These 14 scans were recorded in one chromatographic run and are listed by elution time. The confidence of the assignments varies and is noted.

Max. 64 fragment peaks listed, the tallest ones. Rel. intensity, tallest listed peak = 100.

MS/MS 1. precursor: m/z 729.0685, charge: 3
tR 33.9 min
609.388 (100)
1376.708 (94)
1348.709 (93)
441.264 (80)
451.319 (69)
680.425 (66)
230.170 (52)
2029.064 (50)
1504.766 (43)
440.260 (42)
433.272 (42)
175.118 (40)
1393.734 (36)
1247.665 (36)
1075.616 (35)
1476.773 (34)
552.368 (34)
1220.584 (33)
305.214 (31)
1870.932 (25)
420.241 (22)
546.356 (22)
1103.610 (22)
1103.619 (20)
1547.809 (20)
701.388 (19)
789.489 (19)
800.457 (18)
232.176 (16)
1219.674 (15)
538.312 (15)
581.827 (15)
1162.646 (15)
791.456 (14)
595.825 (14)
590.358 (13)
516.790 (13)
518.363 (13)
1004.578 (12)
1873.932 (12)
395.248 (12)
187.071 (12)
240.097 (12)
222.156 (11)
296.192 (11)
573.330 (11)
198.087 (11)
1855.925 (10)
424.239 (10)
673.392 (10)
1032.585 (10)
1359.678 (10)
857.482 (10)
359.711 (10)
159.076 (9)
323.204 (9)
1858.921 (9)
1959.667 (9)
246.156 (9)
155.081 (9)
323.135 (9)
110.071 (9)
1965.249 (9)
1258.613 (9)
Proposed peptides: {"[+304.2071]-REQVGTGASGEQAGTK[+304.2071] via the M+1 peak": "99%"}
Bonds covered: 11 of 15
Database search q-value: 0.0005
Order taken from the database: R1-E2, V4-G7
Explained peaks: 451.319 [y(1)], 552.368 [y(2)], 609.388 [y(3)], 680.425 [y(4)], 590.358 [b(2)], 359.711 [b(3)++], 516.790 [b(7)++], 1103.610 [b(8)], 595.825 [b(9)++], 1247.665 [b(10)], 1376.708 [b(11)], 1504.766 [b(12)], 296.192 [y(3)-H2O++], 791.456 [y(5)-NH3], 573.330 [b(2)-NH3], 701.388 [b(3)-NH3], 800.457 [b(4)-NH3], 857.482 [b(5)-NH3], 1359.678 [b(11)-NH3], 1075.616 [a(8)], 1219.674 [a(10)], 1348.709 [a(11)], 1476.773 [a(12)], 305.214 [cleaved tag]

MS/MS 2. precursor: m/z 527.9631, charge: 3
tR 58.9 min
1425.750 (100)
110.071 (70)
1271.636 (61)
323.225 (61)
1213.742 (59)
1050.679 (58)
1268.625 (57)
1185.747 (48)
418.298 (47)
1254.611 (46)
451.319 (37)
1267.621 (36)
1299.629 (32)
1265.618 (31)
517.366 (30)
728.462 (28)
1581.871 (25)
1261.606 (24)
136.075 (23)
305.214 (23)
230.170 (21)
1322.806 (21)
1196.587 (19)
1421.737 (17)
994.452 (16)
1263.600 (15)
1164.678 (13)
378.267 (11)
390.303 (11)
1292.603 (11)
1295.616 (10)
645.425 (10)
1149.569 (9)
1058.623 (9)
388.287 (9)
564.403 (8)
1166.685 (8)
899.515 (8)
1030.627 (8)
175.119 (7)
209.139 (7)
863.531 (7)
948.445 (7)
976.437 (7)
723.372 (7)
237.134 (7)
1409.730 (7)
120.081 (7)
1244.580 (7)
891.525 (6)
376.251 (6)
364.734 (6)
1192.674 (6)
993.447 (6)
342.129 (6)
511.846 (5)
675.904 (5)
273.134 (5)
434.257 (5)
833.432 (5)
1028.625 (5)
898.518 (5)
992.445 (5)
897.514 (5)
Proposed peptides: no peptide assigned

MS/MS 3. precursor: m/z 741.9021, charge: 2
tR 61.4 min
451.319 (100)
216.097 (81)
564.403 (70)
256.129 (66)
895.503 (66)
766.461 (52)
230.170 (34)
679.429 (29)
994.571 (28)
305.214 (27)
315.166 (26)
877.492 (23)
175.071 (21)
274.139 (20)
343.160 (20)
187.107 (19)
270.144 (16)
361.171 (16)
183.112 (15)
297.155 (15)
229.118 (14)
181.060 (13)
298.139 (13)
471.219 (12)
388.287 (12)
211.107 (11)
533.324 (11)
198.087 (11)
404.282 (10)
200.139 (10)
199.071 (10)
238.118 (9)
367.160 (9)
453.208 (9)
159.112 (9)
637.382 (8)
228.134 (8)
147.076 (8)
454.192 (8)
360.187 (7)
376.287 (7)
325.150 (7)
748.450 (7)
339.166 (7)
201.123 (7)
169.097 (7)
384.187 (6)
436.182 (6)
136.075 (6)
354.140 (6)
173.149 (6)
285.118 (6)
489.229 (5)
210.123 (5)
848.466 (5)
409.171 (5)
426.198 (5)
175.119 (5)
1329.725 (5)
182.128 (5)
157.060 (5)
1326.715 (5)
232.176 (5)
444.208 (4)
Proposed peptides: {"SSVSQVESDLK[+304.2071]": "99%"}
Bonds covered: 9 of 10
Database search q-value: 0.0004
Order taken from the database: none
Explained peaks: 451.319 [y(1)], 564.403 [y(2)], 679.429 [y(3)], 766.461 [y(4)], 895.503 [y(5)], 994.571 [y(6)], 175.071 [b(2)], 274.139 [b(3)], 361.171 [b(4)], 489.229 [b(5)], 748.450 [y(4)-H2O], 877.492 [y(5)-H2O], 157.060 [b(2)-H2O], 256.129 [b(3)-H2O], 343.160 [b(4)-H2O], 471.219 [b(5)-H2O], 147.076 [a(2)], 159.112 [internal SV-CO], 169.097 [internal SV-H2O], 187.107 [internal SV], 198.087 [internal SQ-H2O], 200.139 [internal QV-CO], 201.123 [internal VE-CO], 211.107 [internal VE-H2O], 216.097 [internal SQ], 228.134 [internal QV], 229.118 [internal VE], 297.155 [internal VSQ-H2O], 315.166 [internal VSQ], 444.208 [internal SQVE], 305.214 [cleaved tag]

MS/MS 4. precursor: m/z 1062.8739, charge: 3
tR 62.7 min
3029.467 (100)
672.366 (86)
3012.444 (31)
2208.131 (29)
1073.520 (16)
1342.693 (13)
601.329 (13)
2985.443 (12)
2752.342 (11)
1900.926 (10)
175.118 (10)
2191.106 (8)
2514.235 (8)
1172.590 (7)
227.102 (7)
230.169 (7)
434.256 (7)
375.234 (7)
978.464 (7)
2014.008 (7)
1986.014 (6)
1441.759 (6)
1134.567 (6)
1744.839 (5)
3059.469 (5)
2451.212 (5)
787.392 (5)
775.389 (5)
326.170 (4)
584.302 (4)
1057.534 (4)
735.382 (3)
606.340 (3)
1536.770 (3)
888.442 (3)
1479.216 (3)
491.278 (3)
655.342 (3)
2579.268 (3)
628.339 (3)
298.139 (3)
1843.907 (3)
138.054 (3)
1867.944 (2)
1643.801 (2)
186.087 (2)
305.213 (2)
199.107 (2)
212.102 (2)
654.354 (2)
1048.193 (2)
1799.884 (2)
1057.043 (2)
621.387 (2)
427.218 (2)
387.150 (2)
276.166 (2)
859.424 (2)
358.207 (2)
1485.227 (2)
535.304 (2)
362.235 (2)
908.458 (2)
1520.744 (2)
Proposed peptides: {"[+304.2071]-ETAEQDRPSPNNTVGLVGQTDAPEVTR via the M+1 peak": "99%"}
Bonds covered: 20 of 26
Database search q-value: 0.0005
Order taken from the database: Q5-D6, P8-S9, P10-N12, G18-Q19, P23-E24
Explained peaks: 175.118 [y(1)], 276.166 [y(2)], 375.234 [y(3)], 601.329 [y(5)], 672.366 [y(6)], 787.392 [y(7)], 888.442 [y(8)], 1073.520 [y(10)], 1172.590 [y(11)], 1342.693 [y(13)], 1441.759 [y(14)], 1867.944 [y(18)], 2208.131 [y(21)], 2451.212 [y(23)], 2752.342 [y(26)], 434.256 [b(1)], 535.304 [b(2)], 606.340 [b(3)], 735.382 [b(4)], 978.464 [b(6)], 1134.567 [b(7)], 1643.801 [b(12)], 1744.839 [b(13)], 1843.907 [b(14)], 1900.926 [b(15)], 2014.008 [b(16)], 1057.043 [b(17)++], 2514.235 [b(21)], 358.207 [y(3)-NH3], 584.302 [y(5)-NH3], 654.354 [y(6)-H2O], 655.342 [y(6)-NH3], 2191.106 [y(21)-NH3], 1986.014 [a(16)], 186.087 [internal GQ], 199.107 [internal PE-CO], 212.102 [internal PN], 227.102 [internal PE], 298.139 [internal APE], 326.170 [internal PEV], 427.218 [internal PEVT], 305.213 [cleaved tag]

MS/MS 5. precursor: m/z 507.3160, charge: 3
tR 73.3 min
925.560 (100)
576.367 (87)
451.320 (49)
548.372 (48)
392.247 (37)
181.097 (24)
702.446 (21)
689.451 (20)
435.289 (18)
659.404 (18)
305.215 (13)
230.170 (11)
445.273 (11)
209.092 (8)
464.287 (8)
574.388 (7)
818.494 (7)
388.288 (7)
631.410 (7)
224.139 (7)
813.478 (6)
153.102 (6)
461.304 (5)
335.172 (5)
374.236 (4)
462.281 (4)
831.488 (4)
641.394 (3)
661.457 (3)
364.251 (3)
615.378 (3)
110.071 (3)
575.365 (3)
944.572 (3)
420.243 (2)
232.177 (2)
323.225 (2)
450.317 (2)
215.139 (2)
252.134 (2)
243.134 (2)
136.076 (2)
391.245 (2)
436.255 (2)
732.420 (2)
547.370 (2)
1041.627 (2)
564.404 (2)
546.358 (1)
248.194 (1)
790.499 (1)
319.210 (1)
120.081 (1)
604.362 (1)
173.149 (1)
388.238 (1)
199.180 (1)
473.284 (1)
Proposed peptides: {"[+304.2071]-SAILEAT[-18.0106]PK[+304.2071]": "85%"}
Bonds covered: 7 of 8
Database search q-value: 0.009
Order taken from the database: A2-I3
Explained peaks: 451.320 [y(1)], 548.372 [y(2)], 631.410 [y(3)], 702.446 [y(4)], 831.488 [y(5)], 944.572 [y(6)], 392.247 [b(1)], 576.367 [b(3)], 689.451 [b(4)], 818.494 [b(5)], 813.478 [y(5)-H2O], 445.273 [b(2)-H2O], 364.251 [a(1)], 435.289 [a(2)], 661.457 [a(4)], 790.499 [a(5)], 153.102 [internal T[-18.0106]P-CO], 181.097 [internal T[-18.0106]P], 215.139 [internal LE-CO], 243.134 [internal LE], 252.134 [internal AT[-18.0106]P], 305.215 [cleaved tag]

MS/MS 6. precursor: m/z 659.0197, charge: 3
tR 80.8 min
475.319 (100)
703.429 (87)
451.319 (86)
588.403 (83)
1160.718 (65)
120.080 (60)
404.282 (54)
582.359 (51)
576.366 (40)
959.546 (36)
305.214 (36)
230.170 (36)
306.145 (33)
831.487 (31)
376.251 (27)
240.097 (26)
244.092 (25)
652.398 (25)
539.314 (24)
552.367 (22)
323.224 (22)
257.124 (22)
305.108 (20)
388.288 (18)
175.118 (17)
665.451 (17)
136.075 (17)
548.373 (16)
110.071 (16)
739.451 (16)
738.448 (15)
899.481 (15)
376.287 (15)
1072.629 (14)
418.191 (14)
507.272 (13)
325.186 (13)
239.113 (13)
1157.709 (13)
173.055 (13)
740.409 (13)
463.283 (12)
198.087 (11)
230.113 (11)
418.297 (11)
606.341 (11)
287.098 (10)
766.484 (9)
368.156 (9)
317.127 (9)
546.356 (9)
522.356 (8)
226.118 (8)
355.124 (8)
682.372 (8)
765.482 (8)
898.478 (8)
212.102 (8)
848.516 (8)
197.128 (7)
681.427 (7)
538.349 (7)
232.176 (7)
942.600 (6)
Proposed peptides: {"[+304.2071]-VAIDQQLTQQQLN[+0.9840]GN": "60%", "[+304.2071]-VAIDQQLTQQQLNGN[+0.9840]": "25%"}
Explained peaks for the leading candidate: 305.108 [y(3)], 418.191 [y(4)], 404.282 [b(1)], 475.319 [b(2)], 588.403 [b(3)], 703.429 [b(4)], 831.487 [b(5)], 959.546 [b(6)], 1072.629 [b(7)], 173.055 [y(2)-NH3], 287.098 [y(3)-H2O], 376.287 [a(1)], 305.214 [cleaved tag]

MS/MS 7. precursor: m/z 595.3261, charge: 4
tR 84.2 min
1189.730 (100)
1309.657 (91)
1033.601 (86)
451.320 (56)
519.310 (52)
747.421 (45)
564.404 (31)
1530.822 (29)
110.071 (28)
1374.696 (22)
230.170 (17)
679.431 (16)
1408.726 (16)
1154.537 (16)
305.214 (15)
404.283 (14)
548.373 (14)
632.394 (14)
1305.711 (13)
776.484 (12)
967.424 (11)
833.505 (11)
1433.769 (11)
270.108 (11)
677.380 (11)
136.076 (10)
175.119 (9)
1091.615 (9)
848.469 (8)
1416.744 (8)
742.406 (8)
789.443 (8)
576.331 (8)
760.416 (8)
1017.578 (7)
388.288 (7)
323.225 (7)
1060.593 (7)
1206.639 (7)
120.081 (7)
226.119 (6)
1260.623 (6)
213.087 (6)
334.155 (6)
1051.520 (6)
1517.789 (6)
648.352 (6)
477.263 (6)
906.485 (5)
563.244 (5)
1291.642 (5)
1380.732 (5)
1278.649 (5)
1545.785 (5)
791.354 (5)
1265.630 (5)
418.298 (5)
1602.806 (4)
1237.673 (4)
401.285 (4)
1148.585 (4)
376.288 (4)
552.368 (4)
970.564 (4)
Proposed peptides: {"[+304.2071]-VDIDTPQVDVHGPDLK[+304.2071] with a sodium ion in place of a proton (+21.982 Da); the site is not settled": "90%"}
Explained peaks: 451.320 [y(1)], 564.404 [y(2)], 679.431 [y(3)], 776.484 [y(4)], 833.505 [y(5)], 970.564 [y(6)], 1206.639 [y(8)], 1305.711 [y(9)], 1433.769 [y(10)], 1530.822 [y(11)], 404.283 [b(1)], 519.310 [b(2)], 632.394 [b(3)], 747.421 [b(4)], 848.469 [b(5)], 1309.657 [b(9)], 1408.726 [b(10)], 1545.785 [b(11)], 1602.806 [b(12)], 1416.744 [y(10)-NH3], 1291.642 [b(9)-H2O], 376.288 [a(1)], 1380.732 [a(10)], 1517.789 [a(11)], 213.087 [internal PD], 226.119 [internal PQ], 270.108 [internal GPD], 110.071 [H immonium], 305.214 [cleaved tag]

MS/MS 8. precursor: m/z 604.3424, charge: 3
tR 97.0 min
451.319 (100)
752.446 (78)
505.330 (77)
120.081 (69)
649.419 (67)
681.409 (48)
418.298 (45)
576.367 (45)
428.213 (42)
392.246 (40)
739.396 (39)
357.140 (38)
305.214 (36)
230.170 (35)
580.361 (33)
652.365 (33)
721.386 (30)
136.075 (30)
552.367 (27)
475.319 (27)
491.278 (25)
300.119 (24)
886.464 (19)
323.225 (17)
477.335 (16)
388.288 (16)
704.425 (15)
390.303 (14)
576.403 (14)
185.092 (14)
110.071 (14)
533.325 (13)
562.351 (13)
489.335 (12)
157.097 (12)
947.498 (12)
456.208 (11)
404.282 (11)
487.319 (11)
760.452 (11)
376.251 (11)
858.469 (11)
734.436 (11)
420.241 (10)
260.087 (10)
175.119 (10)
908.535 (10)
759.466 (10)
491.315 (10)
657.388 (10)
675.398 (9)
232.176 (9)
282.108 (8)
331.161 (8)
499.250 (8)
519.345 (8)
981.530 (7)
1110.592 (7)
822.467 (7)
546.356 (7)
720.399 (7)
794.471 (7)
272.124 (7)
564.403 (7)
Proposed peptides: {"[+304.2071]-SIM[+15.9949]SFFQPTK[+304.2071] via the M+1 peak": "99%"}
Bonds covered: 8 of 9
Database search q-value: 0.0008
Order taken from the database: F6-Q7
Explained peaks: 451.319 [y(1)], 552.367 [y(2)], 649.419 [y(3)], 392.246 [b(1)], 505.330 [b(2)], 652.365 [b(3)], 739.396 [b(4)], 886.464 [b(5)], 759.466 [y(4)-H2O], 760.452 [y(4)-NH3], 487.319 [b(2)-H2O], 675.398 [b(4)-CH4SO], 721.386 [b(4)-H2O], 822.467 [b(5)-CH4SO], 477.335 [a(2)], 858.469 [a(5)], 120.081 [F immonium], 305.214 [cleaved tag]

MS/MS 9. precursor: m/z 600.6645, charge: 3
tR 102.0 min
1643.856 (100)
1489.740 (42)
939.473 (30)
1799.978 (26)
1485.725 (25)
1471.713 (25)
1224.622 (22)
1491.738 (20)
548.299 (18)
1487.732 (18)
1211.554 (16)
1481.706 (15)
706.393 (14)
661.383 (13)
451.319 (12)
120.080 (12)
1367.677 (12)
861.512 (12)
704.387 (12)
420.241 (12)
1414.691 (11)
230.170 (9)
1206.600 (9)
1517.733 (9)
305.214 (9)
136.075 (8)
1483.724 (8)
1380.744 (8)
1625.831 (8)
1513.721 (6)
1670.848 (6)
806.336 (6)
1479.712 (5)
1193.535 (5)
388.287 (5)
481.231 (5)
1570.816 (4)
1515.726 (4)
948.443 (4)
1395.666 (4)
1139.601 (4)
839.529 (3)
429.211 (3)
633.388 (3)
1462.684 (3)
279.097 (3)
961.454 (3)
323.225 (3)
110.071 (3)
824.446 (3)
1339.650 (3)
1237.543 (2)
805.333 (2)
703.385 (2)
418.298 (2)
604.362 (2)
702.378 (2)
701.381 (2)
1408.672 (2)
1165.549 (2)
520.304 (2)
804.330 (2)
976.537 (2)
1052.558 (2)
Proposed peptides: {"[+304.2071]-DQIYDIFQK[+304.2071], carrying a sodium ion in place of a proton (+21.982 Da) at an undetermined site": "75%"}
Explained peaks: 451.319 [y(1)], 839.529 [y(4)], 976.537 [y(5)], 1139.601 [y(6)], 1380.744 [y(8)], 420.241 [b(1)], 548.299 [b(2)], 661.383 [b(3)], 824.446 [b(4)], 961.454 [b(5)], 520.304 [a(2)], 633.388 [a(3)], 1799.978 [precursor], 120.080 [F immonium], 136.075 [Y immonium], 305.214 [cleaved tag]

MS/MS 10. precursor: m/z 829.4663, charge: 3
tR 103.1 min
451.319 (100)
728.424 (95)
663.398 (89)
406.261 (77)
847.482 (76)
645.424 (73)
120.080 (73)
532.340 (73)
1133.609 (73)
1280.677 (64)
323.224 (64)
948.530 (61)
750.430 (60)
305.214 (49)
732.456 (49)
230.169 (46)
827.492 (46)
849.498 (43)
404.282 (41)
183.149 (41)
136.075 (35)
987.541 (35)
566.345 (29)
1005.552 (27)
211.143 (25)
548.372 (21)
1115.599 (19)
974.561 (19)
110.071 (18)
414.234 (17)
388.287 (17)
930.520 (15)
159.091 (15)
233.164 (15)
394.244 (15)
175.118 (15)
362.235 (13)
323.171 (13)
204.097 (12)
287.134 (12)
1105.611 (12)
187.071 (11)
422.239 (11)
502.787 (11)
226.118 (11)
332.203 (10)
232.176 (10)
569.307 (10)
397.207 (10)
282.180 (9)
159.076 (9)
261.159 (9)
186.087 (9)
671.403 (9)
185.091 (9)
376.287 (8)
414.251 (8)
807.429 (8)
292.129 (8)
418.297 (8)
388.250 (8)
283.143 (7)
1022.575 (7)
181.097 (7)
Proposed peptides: {"[+304.2071]-VQISDTGQFLGSVVSPDK[+304.2071] via the M+1 peak": "99%"}
Bonds covered: 14 of 17
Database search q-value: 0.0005
Order taken from the database: L10-V13
Explained peaks: 451.319 [y(1)], 566.345 [y(2)], 663.398 [y(3)], 332.203 [y(3)++], 750.430 [y(4)], 849.498 [y(5)], 404.282 [b(1)], 532.340 [b(2)], 645.424 [b(3)], 732.456 [b(4)], 847.482 [b(5)], 948.530 [b(6)], 1005.552 [b(7)], 1133.609 [b(8)], 1280.677 [b(9)], 930.520 [b(6)-H2O], 987.541 [b(7)-H2O], 1115.599 [b(8)-H2O], 376.287 [a(1)], 1105.611 [a(8)], 159.076 [internal TG], 185.091 [internal SP], 186.087 [internal GQ], 233.164 [internal FL-CO], 261.159 [internal FL], 287.134 [internal TGQ], 120.080 [F immonium], 305.214 [cleaved tag]

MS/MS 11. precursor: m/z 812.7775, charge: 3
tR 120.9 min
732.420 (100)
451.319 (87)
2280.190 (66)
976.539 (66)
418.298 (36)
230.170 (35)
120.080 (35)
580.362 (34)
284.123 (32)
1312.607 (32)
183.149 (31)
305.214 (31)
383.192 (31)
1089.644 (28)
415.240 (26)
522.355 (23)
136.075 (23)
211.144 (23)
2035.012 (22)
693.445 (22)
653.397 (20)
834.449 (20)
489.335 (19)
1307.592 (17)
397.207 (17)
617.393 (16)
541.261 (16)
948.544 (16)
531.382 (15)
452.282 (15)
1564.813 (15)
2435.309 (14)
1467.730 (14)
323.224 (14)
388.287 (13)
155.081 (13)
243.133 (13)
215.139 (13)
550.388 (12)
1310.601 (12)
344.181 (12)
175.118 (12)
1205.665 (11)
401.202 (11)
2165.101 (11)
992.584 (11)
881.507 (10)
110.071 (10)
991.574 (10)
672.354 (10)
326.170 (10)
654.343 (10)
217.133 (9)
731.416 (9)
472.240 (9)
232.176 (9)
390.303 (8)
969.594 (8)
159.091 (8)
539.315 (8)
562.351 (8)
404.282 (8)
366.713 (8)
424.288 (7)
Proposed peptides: {"[+304.2071]-FSTETTFLVDK[+304.2071]YEIL and a sodium ion in place of a proton (+21.982 Da), position not fixed by the fragments": "40%"}
Explained peaks: 969.594 [y(5)], 1205.665 [y(7)], 452.282 [b(1)], 539.315 [b(2)], 1467.730 [b(10)], 424.288 [a(1)], 120.080 [F immonium], 136.075 [Y immonium], 305.214 [cleaved tag]

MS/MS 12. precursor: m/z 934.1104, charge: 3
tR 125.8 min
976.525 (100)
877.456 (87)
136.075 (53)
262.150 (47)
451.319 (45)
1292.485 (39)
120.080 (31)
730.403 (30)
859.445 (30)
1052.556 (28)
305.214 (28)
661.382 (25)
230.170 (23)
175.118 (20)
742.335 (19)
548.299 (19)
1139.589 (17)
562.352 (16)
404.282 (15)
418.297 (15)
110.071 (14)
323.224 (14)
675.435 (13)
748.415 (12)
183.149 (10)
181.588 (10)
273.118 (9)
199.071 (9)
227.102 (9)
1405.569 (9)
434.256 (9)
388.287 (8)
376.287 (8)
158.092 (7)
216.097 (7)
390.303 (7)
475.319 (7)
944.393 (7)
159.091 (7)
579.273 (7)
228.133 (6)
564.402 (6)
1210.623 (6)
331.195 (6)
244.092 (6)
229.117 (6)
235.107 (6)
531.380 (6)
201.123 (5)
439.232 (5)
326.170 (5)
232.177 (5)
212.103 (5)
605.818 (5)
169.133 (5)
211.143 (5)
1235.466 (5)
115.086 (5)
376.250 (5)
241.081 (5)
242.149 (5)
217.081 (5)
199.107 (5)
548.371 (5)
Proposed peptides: {"[+304.2071]-ENISEVYAALLGC[+57.0215]MSDYTTDSR via the M+1 peak": "99%"}
Bonds covered: 16 of 21
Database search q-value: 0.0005
Order taken from the database: A9-L10, C13-M14, S15-D16, T18-D20
Explained peaks: 175.118 [y(1)], 262.150 [y(2)], 579.273 [y(5)], 742.335 [y(6)], 944.393 [y(8)], 1235.466 [y(10)], 1292.485 [y(11)], 1405.569 [y(12)], 434.256 [b(1)], 548.299 [b(2)], 661.382 [b(3)], 748.415 [b(4)], 877.456 [b(5)], 976.525 [b(6)], 1139.589 [b(7)], 1210.623 [b(8)], 158.092 [y(1)-NH3], 730.403 [b(4)-H2O], 859.445 [b(5)-H2O], 199.071 [internal SE-H2O], 201.123 [internal IS], 217.081 [internal SE], 228.133 [internal NI], 229.117 [internal EV], 235.107 [internal YA], 136.075 [Y immonium], 305.214 [cleaved tag]

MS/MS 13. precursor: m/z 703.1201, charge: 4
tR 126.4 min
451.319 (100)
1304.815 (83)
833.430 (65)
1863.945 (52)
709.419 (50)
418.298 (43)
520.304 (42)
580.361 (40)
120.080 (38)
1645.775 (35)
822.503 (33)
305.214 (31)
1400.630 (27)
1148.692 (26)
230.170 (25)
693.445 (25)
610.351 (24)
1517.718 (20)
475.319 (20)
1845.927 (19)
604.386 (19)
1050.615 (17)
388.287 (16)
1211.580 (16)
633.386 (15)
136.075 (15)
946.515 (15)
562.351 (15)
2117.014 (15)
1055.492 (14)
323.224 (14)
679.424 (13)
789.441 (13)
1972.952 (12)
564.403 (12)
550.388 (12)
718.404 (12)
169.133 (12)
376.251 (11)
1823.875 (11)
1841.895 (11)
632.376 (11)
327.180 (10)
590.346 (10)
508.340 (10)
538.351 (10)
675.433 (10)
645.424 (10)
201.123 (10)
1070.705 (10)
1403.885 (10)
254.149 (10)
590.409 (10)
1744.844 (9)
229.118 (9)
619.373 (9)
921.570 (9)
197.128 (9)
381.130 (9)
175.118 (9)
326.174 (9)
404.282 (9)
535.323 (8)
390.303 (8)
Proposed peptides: {"[+304.2071]-IGQDDLPGFDLISQFQIEK[+304.2071] with a calcium ion in place of two protons (+37.947 Da) (unlocalised)": "90%"}
Explained peaks: 451.319 [y(1)], 580.361 [y(2)], 693.445 [y(3)], 1863.945 [y(13)], 418.298 [b(1)], 475.319 [b(2)], 718.404 [b(4)], 833.430 [b(5)], 946.515 [b(6)], 1400.630 [b(10)], 1841.895 [b(14)], 2117.014 [b(16)], 562.351 [y(2)-H2O], 675.433 [y(3)-H2O], 1845.927 [y(13)-H2O], 1823.875 [b(14)-H2O], 390.303 [a(1)], 201.123 [internal IS], 229.118 [internal DL], 120.080 [F immonium], 305.214 [cleaved tag]

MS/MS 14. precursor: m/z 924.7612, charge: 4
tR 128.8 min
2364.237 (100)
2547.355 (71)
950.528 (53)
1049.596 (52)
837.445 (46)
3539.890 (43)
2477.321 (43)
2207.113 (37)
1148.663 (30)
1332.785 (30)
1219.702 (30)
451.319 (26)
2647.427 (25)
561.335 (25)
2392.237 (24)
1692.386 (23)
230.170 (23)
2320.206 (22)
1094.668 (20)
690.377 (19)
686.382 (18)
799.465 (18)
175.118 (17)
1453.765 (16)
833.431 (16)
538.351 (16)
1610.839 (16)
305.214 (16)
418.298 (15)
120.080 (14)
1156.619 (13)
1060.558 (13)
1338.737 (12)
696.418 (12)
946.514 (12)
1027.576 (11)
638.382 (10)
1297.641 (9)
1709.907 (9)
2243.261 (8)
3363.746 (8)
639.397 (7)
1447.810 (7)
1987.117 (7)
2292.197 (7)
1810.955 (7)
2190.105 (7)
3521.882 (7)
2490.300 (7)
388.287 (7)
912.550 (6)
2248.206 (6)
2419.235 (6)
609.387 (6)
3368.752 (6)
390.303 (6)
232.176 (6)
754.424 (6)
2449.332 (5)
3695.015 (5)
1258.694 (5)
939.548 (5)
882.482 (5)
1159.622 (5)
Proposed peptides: {"[+304.2071]-IK[+304.2071]EDEDDK[+304.2071]TVM[+31.9898]DLAVVLFETATLR": "90%"}
Bonds covered: 17 of 23
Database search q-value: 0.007
Order taken from the database: K2-D4, E5-D6, T20-L23
Explained peaks: 175.118 [y(1)], 561.335 [y(5)], 690.377 [y(6)], 837.445 [y(7)], 950.528 [y(8)], 1049.596 [y(9)], 1148.663 [y(10)], 1219.702 [y(11)], 1332.785 [y(12)], 1447.810 [y(13)], 1610.839 [y(14)], 1709.907 [y(15)], 1810.955 [y(16)], 2243.261 [y(17)], 418.298 [b(1)], 1094.668 [b(4)], 1338.737 [b(6)], 1453.765 [b(7)], 1987.117 [b(9)], 2364.237 [b(12)], 2477.321 [b(13)], 2647.427 [b(15)], 3521.882 [b(23)], 390.303 [a(1)], 2449.332 [a(13)], 120.080 [F immonium], 305.214 [cleaved tag]

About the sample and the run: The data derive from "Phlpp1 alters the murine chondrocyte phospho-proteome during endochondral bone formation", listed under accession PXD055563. Sample species: Mus musculus. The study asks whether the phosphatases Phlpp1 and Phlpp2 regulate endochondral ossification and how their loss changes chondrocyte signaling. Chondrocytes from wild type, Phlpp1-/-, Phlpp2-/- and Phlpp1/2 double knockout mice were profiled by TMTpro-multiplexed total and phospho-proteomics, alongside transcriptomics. Experimental condition: material: chondrocytes; extract: total protein (unenriched); fraction: 09. Protease used: trypsin. Acquisition instrument: Orbitrap Fusion Lumos.